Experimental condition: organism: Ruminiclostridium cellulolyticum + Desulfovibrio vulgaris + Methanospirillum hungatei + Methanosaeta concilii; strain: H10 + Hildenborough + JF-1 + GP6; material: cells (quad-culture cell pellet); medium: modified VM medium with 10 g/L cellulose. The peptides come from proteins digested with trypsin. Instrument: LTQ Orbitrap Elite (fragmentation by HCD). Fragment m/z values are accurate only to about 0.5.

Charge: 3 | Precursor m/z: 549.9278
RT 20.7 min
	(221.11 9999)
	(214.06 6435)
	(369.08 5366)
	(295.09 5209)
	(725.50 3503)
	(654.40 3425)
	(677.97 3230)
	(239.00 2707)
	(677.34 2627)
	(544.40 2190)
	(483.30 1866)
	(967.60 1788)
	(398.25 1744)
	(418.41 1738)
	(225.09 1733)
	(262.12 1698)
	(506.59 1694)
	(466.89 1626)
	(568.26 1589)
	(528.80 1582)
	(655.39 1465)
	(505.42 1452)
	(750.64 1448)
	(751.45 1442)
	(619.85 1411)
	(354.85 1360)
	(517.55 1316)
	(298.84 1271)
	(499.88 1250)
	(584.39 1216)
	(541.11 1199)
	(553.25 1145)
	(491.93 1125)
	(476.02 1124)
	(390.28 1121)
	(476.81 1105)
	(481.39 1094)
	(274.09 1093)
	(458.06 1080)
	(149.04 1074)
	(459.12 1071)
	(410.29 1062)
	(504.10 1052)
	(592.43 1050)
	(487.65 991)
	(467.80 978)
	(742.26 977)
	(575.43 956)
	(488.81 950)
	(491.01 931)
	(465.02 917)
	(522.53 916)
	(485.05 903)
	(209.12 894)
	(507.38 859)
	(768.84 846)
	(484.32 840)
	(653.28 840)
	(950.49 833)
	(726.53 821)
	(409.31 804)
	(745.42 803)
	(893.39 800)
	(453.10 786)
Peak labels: b2 = 295.09; y6 = 725.50; y5 = 654.40; y12++ = 677.34; y8 = 967.60; b7++ = 398.25; y2 = 262.12; b5 = 568.26; y5 13C = 655.39; y11++ = 619.85; y10++ = 584.39; y9++ = 541.11; y4 = 553.25; y3 = 390.28; b4 = 481.39; b3 = 410.29; y6 13C = 726.53
Sequence: FM(ox)DASINQATYKDK (near certain, 99%)
PTMs: oxidation on M2; Molecular formula: C71H110N18O25S; Calculated mass: 1646.7610 Da; Precursor mass error: +0.3 ppm; From protein: Extracellular solute-binding protein family 1 (Ccel_1133, B8HZZ0); Location: 149-162